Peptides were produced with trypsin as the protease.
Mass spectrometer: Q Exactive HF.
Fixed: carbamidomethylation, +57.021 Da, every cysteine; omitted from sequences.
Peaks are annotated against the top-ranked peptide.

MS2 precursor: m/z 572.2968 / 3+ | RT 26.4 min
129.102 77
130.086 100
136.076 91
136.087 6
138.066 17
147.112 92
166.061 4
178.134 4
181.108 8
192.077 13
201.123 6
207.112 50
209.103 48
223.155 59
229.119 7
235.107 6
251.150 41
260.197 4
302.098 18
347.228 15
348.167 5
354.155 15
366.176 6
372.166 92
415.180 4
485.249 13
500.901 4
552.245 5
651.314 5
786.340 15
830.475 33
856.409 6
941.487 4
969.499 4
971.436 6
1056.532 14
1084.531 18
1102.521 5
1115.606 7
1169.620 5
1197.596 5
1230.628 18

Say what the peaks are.
ion	m/z
y1	147.11
y2	260.20
y3	347.23
y7	830.48
y10	1115.61
y11	1230.63
b2	235.11
b3	372.17
b4	485.25
b7	786.34
y1-H2O	129.10
y1-NH3	130.09
b3-H2O	354.16
a2	207.11
internal-AH-CO	181.11
internal-SL	201.12
internal-AH	209.10
internal-HI-CO	223.16
internal-ID	229.12
internal-HI	251.15
internal-DGE	302.10
internal-HID	366.18
internal-IDGE	415.18
immonium Y	136.08

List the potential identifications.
{"YAHIDGEVPRTESLK": 0.99}

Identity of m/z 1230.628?
The peak at m/z 1230.628 is the ion y11, which here means the last 11 residues (DGEVPRTESLK), charge 1+.

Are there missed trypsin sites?
1 skipped, after R10.

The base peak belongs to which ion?
m/z 130.086: y1-NH3, the last residue (K), charge 1+ after loss of ammonia.